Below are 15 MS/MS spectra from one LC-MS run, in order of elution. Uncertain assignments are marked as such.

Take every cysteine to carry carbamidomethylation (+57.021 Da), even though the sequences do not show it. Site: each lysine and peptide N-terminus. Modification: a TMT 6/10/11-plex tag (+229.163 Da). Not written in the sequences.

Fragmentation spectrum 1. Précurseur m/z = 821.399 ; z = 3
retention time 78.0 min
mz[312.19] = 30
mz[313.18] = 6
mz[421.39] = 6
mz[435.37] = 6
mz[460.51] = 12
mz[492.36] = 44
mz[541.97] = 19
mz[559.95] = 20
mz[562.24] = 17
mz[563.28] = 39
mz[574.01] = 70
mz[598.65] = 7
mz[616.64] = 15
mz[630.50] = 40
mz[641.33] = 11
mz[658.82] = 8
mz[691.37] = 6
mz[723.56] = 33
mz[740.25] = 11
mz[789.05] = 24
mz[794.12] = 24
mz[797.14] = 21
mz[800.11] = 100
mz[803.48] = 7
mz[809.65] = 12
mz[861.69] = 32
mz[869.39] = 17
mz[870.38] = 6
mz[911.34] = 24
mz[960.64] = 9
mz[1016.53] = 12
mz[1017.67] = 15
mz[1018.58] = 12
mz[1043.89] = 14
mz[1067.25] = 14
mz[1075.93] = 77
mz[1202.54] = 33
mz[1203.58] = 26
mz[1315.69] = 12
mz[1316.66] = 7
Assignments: y2 +HR at 312.19; y5 +VDD at 641.33; y8 +FEV at 1016.53; y10 +GE at 1202.54; y11 +I at 1315.69; y17²⁺ at 1067.25; b6²⁺ at 492.36; b7²⁺ +Y at 574.01; b8²⁺ +I at 630.50; b9 +G at 1316.66; b10²⁺ +E at 723.56; b12²⁺ +FE at 861.69; b13²⁺ +V at 911.34; b14²⁺ +V at 960.64; b16²⁺ +DD at 1075.93; y6 or y12²⁺ at 740.25; y13²⁺ or b11²⁺ at 797.14; y7 or b5 at 869.39; y10 M+1 at 1203.58
Peptide call: VM(ox)QQHNYIGEFEVVDDHR isolated at M+1
P(correct): 0.98
Could also be: none close
PTMs: oxidation on M2; Explained intensity: 58%; Bond coverage: 10 of 17; Organism: Paratrimastix pyriformis

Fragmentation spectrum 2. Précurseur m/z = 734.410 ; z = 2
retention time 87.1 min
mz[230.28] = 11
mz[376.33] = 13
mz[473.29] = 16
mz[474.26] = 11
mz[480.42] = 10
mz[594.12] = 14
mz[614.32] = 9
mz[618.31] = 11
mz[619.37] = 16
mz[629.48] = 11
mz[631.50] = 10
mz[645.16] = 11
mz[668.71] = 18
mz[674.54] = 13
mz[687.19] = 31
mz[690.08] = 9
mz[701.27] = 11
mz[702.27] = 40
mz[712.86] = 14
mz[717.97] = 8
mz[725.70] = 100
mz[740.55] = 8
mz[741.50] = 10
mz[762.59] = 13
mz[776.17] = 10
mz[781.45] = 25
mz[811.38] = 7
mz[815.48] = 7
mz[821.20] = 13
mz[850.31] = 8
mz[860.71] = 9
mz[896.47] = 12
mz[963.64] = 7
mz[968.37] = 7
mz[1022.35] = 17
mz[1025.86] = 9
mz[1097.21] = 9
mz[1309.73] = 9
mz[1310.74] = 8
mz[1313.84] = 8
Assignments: y1 +K at 376.33; y3 +IE at 618.31; y4 +Y at 781.45; y5 +D at 896.47; b4 at 687.19; b5 +Y at 850.31; b6 +I at 963.64; p-H2O²⁺ at 725.70
Peptide call: N(deam)NLDYIEK
P(correct): 0.60
Could also be: NN(deam)LDYIEK [0.35]
Organism: Paratrimastix pyriformis

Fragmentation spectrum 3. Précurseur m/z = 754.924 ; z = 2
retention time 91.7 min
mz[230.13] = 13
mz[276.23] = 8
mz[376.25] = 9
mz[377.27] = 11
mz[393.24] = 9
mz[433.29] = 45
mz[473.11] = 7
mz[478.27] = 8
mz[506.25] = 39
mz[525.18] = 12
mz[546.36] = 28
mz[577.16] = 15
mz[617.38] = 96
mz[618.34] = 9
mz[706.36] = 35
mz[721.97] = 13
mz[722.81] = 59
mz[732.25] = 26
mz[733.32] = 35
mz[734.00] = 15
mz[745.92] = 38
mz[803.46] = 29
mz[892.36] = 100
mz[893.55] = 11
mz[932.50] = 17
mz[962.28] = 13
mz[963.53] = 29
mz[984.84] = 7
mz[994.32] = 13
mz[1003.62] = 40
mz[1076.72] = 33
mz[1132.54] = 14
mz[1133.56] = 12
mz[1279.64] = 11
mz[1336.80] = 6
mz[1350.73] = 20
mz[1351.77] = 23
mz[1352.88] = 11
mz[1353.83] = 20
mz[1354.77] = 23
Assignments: y1 +K at 376.25; y2 +G at 433.29; y3 +I at 546.36; y4 +A at 617.38; y6 +AN(deam) at 803.46; y7 +E at 932.50; y8 +A at 1003.62; y9 +E at 1132.54; b1 +F at 377.27; b2 +E at 506.25; b3 +A at 577.16; b4 +E at 706.36; b6 +AN(deam) at 892.36; b7 +A at 963.53; b9 +IG at 1133.56; a2 at 478.27; p-H2O²⁺ at 745.92; y4 M+1 at 618.34; b6 M+1 at 893.55
Peptide call: FEAEAN(deam)AIGK
P(correct): 0.99
Could also be: none close
PTMs: deamidation on N6; Explained intensity: 61%; Bond coverage: 8 of 9

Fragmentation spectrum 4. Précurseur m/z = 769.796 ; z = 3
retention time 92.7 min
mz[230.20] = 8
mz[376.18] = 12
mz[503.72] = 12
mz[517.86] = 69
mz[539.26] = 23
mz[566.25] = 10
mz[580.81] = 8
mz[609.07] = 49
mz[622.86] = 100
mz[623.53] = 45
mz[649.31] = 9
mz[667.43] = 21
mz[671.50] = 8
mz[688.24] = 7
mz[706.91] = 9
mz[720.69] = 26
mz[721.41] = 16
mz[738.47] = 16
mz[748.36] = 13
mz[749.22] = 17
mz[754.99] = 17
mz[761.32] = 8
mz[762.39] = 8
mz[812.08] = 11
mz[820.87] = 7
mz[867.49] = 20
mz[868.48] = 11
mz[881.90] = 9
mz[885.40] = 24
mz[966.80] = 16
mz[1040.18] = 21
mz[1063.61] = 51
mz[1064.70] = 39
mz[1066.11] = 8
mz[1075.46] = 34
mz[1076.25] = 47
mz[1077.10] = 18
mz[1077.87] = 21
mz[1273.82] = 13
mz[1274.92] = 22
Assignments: y1 +K at 376.18; y2 +Y at 539.26; y3 +Q at 667.43; y5 +TV at 867.49; y7 +PV at 1063.61; y9 +PL at 1273.82; y11²⁺ +MK at 881.90; b6²⁺ at 517.86; b7²⁺ +P at 566.25; b8²⁺ +L at 622.86; b9²⁺ +P at 671.50; b10²⁺ +V at 721.41; b12²⁺ +TV at 820.87; b13²⁺ +Q at 885.40; y4-H2O at 748.36; b11-H2O²⁺ at 762.39; b12-H2O²⁺ at 812.08; y3-H2O or a5 at 649.31; b14²⁺ or y6 at 966.80; y5 M+1 at 868.48; y7 M+1 at 1064.70
Peptide call: SAGTMKPLPVTVQYK
P(correct): 0.99
Could also be: none close
PTMs: only the fixed ones; Explained intensity: 56%; Bond coverage: 9 of 14; Organism: Paratrimastix pyriformis

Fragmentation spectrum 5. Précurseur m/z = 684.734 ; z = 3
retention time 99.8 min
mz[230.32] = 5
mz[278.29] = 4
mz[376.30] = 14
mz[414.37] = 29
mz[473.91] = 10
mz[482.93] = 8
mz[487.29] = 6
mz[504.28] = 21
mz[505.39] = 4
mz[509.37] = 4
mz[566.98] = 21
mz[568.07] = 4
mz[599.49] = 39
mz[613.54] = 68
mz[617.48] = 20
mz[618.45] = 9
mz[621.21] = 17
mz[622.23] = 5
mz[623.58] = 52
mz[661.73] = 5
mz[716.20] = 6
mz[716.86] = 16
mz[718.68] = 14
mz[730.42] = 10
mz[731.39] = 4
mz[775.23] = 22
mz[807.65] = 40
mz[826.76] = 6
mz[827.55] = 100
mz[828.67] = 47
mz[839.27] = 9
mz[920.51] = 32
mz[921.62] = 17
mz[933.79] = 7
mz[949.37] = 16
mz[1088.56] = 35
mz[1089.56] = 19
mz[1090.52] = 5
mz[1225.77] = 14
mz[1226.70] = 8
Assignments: y1 +K at 376.30; y2 +Q at 504.28; y3 +I at 617.48; y4 +L at 730.42; y5 +P at 827.55; y5²⁺ at 414.37; y6²⁺ +H at 482.93; y8²⁺ +PA at 566.98; y9²⁺ +L at 623.58; y11²⁺ +GE at 716.86; b3 +YIN(deam) at 621.21; b5 +GE at 807.65; b6 +L at 920.51; b8 +PA at 1088.56; b9 +H at 1225.77; b9²⁺ at 613.54; b10²⁺ +P at 661.73; b11²⁺ +L at 718.68; b12²⁺ +I at 775.23; b13²⁺ +Q at 839.27; y2-NH3 at 487.29; y3-H2O at 599.49; y2 M+1 at 505.39; y3 M+1 at 618.45; b3 M+1 at 622.23; y4 M+1 at 731.39; y5 M+1 at 828.67; b6 M+1 at 921.62; b8 M+1 at 1089.56; b9 M+1 at 1226.70
Peptide call: YIN(deam)GELPAHPLIQK
P(correct): 0.95
Could also be: none close
PTMs: deamidation on N3; Explained intensity: 91%; Bond coverage: 9 of 13; Organism: Paratrimastix pyriformis

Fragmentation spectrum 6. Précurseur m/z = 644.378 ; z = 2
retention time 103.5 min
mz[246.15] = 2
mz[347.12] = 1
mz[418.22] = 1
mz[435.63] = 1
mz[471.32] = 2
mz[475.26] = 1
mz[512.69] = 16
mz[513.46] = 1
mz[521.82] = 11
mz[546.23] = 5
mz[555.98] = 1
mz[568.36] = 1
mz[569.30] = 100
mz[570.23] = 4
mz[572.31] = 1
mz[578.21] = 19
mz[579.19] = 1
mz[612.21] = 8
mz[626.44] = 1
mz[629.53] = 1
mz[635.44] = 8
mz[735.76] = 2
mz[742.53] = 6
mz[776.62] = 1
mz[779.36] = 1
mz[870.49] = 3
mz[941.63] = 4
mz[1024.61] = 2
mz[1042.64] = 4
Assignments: y2 +LN at 246.15; y4 +AT at 418.22; y5 +Q at 546.23; b3 +ALG at 471.32; b4 +T at 572.31; b6 +AV at 742.53; b7 +Q at 870.49; b8 +A at 941.63; b9 +T at 1042.64; b9-H2O at 1024.61; p-H2O²⁺ at 635.44
Peptide call: ALGTAVQATLN
P(correct): 0.90
Could also be: none close
PTMs: only the fixed ones; Explained intensity: 19%; Bond coverage: 6 of 10; Organism: Paratrimastix pyriformis

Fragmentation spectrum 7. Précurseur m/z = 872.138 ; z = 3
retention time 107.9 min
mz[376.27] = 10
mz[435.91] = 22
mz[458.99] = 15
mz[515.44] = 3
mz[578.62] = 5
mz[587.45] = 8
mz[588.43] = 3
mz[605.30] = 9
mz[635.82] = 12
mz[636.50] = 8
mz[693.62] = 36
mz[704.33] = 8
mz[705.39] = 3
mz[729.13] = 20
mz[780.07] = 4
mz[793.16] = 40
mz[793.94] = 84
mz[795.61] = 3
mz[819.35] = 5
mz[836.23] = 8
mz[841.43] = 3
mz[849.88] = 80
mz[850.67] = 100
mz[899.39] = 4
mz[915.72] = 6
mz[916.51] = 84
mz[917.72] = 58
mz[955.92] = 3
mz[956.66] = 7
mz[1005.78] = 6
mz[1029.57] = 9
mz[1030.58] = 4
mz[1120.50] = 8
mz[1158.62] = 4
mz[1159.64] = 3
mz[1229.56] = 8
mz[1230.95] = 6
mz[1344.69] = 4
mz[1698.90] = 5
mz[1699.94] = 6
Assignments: y1 +K at 376.27; y3 +ND at 605.30; y4 +V at 704.33; y5 +D at 819.35; y6 +P at 916.51; y6²⁺ at 458.99; y7 +I at 1029.57; y7²⁺ at 515.44; y8 +Q(deam) at 1158.62; y9 +A at 1229.56; y10 +D at 1344.69; y12²⁺ +VD at 780.07; b1 +K at 587.45; b4²⁺ +PAD at 435.91; b6²⁺ +WV at 578.62; b7²⁺ +D at 635.82; b8²⁺ +D at 693.62; b9²⁺ +A at 729.13; b10²⁺ +Q(deam) at 793.16; b11 +I at 1698.90; b11²⁺ at 849.88; b13²⁺ +PD at 955.92; y6-NH3 at 899.39; b1 M+1 at 588.43; y4 M+1 at 705.39; y7 M+1 at 1030.58; y8 M+1 at 1159.64; b11 M+1 at 1699.94
Peptide call: KPADWVDDAQ(deam)IPDVNDK
P(correct): 0.98
Could also be: none close
PTMs: deamidation on Q10; Explained intensity: 59%; Bond coverage: 13 of 16; Organism: Paratrimastix pyriformis

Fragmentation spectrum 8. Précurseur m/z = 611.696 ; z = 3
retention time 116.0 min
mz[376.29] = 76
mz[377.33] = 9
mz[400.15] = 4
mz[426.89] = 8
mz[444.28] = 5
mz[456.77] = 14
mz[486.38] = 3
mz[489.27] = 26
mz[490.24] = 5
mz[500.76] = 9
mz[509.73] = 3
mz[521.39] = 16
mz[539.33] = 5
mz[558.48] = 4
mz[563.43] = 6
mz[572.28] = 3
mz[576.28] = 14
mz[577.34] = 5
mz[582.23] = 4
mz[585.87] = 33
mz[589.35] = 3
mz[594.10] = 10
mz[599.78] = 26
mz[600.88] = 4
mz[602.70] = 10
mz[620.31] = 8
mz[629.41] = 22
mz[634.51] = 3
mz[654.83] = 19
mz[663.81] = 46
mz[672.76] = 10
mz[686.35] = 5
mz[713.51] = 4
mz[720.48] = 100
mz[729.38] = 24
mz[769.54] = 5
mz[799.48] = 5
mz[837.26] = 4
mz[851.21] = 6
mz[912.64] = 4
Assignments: y1 +K at 376.29; y2 +L at 489.27; y3 +S at 576.28; b6 at 686.35; b7 +L at 799.48; b8 +L at 912.64; b8²⁺ at 456.77; b9²⁺ +E at 521.39; b10²⁺ +E at 585.87; b11²⁺ +S at 629.41; b12²⁺ +S at 672.76; b13²⁺ +L at 729.38; b12-H2O²⁺ at 663.81; b13-H2O²⁺ at 720.48; y1 M+1 at 377.33; y2 M+1 at 490.24; y3 M+1 at 577.34
Peptide call: TAAAAALLEESSLK
P(correct): 0.99
Could also be: none close
PTMs: only the fixed ones; Explained intensity: 73%; Bond coverage: 8 of 13; Organism: Paratrimastix pyriformis

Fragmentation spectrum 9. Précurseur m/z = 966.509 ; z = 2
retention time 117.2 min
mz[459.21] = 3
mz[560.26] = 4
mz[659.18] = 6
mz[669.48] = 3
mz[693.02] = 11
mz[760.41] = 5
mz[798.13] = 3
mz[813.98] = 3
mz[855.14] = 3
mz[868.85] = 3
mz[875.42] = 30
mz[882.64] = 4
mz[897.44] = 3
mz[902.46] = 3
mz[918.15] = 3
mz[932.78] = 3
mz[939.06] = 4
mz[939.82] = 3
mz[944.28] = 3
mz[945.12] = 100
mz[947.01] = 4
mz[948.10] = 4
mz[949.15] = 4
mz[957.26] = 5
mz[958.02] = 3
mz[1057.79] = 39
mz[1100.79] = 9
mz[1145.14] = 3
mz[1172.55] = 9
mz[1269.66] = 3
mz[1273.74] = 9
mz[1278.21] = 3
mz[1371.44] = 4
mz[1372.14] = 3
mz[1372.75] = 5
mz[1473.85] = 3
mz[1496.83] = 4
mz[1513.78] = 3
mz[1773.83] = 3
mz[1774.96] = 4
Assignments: y9 at 1057.79; y10 +N(deam) at 1172.55; y11 +T at 1273.74; y12 +V at 1372.75; y13 +T at 1473.85; b2 +TQ at 459.21; b3 +T at 560.26; b4 +V at 659.18; b5 +T at 760.41; b6 +N(deam) at 875.42; b9-H2O at 1100.79
Peptide call: TQTVTN(deam)GVSYMFVVR
P(correct): 0.99
Could also be: none close
PTMs: deamidation on N6; Explained intensity: 38%; Bond coverage: 5 of 14; Organism: Paratrimastix pyriformis

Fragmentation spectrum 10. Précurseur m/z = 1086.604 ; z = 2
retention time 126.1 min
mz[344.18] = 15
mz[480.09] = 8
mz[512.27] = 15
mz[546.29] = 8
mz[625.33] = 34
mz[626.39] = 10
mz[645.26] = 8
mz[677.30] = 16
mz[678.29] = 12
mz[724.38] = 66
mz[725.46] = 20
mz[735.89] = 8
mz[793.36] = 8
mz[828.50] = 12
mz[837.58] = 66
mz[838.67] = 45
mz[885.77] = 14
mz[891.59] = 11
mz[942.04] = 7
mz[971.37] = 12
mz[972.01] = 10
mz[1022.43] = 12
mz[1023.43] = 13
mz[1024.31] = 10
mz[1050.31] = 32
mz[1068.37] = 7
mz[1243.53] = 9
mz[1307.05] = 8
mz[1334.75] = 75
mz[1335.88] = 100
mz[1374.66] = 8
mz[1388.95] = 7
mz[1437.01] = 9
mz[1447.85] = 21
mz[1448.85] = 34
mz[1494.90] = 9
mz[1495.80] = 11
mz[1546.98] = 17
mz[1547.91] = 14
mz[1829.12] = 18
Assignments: y3 +AVK at 546.29; y4 +M at 677.30; y6 +VD at 891.59; y10 at 1334.75; y11 +L at 1447.85; y12 +V at 1546.98; b1 +N at 344.18; b3 +PA at 512.27; b4 +I at 625.33; b5 +V at 724.38; b6 +L at 837.58; b12 at 1494.90; b4 M+1 at 626.39; b5 M+1 at 725.46; b6 M+1 at 838.67; y12 M+1 at 1547.91
Peptide call: NPAIVLPCADVDMAVK isolated at M+1
P(correct): 0.99
Could also be: none close
PTMs: only the fixed ones; Explained intensity: 54%; Bond coverage: 8 of 15

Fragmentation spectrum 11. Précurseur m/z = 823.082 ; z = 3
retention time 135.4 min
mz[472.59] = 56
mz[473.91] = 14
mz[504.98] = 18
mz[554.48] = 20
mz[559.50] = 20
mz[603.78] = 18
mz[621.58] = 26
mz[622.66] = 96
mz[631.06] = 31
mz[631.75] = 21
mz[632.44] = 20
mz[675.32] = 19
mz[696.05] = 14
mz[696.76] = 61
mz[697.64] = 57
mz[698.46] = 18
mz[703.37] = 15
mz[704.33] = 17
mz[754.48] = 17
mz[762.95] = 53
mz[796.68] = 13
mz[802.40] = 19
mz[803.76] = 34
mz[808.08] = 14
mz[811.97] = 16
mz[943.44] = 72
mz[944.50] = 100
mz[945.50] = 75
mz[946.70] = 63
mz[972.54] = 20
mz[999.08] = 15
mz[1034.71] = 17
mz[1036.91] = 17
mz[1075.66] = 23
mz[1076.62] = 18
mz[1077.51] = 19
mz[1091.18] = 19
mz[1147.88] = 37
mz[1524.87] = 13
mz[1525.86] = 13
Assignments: y8 at 943.44; y10²⁺ +MM at 603.78; y11²⁺ +G at 631.75; b4 at 703.37; b5 +V at 802.40; b10²⁺ at 631.06; b11²⁺ +M at 696.76; y8²⁺ or y4 at 472.59; y12²⁺ or a4 at 675.32
Peptide call: LCTVVEQGSGMMPCDVALLR isolated at M+2
P(correct): 0.90
Could also be: none close
PTMs: only the fixed ones; Explained intensity: 25%; Bond coverage: 6 of 19; Organism: Paratrimastix pyriformis

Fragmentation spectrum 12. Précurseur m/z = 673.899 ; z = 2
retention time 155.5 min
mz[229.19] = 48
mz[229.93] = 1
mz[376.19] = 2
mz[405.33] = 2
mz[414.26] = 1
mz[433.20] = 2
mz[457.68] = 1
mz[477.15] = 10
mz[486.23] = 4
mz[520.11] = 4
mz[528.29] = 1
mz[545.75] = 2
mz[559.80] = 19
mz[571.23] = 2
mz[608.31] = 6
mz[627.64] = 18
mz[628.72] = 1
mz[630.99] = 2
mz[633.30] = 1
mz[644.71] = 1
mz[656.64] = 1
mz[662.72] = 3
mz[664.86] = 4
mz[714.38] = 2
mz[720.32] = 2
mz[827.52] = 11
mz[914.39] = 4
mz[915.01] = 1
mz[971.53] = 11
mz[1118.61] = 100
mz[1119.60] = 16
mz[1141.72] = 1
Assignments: y2 +PL at 229.19; y3 +F at 376.19; y4 +G at 433.20; y5 +S at 520.11; b3 +IGQ at 528.29; b5 +VS at 714.38; b6 +I at 827.52; b7 +S at 914.39; b8 +G at 971.53; b9 +F at 1118.61; p-H2O²⁺ at 664.86; b9 M+1 at 1119.60
Peptide call: IGQVSISGFPL
P(correct): 0.99
Could also be: none close
PTMs: only the fixed ones; Explained intensity: 72%; Bond coverage: 6 of 10; Organism: Paratrimastix pyriformis

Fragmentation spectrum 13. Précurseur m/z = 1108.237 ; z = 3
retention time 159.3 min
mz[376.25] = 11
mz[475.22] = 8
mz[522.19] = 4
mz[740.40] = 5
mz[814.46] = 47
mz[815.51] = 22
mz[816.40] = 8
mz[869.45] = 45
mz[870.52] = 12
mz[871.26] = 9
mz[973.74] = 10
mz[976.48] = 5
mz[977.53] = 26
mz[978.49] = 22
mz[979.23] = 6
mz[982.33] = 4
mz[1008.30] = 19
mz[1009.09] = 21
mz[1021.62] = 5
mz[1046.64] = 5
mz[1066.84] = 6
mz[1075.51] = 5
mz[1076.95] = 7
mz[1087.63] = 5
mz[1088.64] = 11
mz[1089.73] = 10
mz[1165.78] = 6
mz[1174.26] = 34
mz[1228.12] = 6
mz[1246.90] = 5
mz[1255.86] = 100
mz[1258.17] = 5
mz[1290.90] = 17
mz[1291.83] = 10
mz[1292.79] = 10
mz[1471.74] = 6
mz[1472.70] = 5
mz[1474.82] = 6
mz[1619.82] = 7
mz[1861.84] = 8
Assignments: y1 +K at 376.25; y2 +V at 475.22; y5 +PIE at 814.46; y6 +Y at 977.53; y15²⁺ at 1008.30; y19²⁺ at 1228.12; b2 +EY at 522.19; b4 +AF at 740.40; b5 +E at 869.45; b10 at 1471.74; y7-H2O at 1087.63; y7-NH3 at 1088.64; y5 M+1 at 815.51; b5 M+1 at 870.52; b10 M+1 at 1472.70
Peptide call: EYAFEPNN(deam)LYFELTAGQQYPIEVK
P(correct): 0.40
Could also be: EYAFEPN(deam)NLYFELTAGQQYPIEVK [0.35]

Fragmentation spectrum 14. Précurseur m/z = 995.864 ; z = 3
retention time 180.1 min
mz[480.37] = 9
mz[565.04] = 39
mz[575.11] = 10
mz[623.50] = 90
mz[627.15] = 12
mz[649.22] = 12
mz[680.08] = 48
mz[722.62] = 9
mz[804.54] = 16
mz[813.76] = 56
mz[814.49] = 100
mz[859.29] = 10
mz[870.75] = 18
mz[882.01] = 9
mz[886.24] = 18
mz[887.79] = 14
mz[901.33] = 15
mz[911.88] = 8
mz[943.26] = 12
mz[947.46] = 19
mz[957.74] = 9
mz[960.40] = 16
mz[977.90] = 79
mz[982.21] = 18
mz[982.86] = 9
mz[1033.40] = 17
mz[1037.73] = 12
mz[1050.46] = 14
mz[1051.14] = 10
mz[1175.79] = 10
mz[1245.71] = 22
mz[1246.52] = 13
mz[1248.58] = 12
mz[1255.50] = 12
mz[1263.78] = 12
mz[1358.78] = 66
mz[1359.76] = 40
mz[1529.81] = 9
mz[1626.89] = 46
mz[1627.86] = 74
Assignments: y5 at 627.15; y8 +SN(deam)G at 886.24; y9 +F at 1033.40; y14 at 1529.81; y15 +P at 1626.89; y15²⁺ at 813.76; y16²⁺ +I at 870.75; b4 at 649.22; b6 +PL at 859.29; b7 +T at 960.40; b9 +WV at 1245.71; b9²⁺ at 623.50; b10 +I at 1358.78; b17²⁺ at 1050.46; b7-NH3 at 943.26; b9 M+1 at 1246.52; b10 M+1 at 1359.76
Peptide call: FNGTPLTWVIPGPDQVFSN(deam)GPELLR isolated at M+1
P(correct): 0.65
Could also be: none close

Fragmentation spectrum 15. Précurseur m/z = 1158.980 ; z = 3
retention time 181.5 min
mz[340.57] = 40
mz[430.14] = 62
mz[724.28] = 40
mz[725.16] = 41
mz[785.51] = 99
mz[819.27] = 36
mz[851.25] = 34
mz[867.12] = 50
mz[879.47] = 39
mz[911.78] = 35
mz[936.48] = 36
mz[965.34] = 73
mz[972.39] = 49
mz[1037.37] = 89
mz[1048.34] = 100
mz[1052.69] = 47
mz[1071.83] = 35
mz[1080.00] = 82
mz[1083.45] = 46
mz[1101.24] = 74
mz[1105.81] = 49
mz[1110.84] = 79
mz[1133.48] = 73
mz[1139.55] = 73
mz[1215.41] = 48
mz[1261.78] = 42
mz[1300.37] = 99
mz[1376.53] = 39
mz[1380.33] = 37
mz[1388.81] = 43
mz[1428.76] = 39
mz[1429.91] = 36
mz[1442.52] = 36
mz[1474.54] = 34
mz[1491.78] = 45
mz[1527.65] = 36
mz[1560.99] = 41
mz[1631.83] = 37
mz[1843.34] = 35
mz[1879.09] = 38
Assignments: y10 at 1048.34; y11 +G at 1105.81; y28²⁺ at 1388.81; b9 at 965.34; b15 at 1560.99
Peptide call: SAAPAAPAVPITNGLPLAIDAEVGGLLYADGALR isolated at M+1
P(correct): 0.60
Could also be: none close

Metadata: The specimen is from Paratrimastix pyriformis. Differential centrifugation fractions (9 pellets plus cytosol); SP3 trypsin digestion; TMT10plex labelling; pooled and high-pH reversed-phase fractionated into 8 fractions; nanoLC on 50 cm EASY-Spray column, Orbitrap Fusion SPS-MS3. Cleavage enzyme: trypsin. Which instrument and fragmentation? Orbitrap Fusion and CID. Fragment m/z values are accurate only to about 0.5.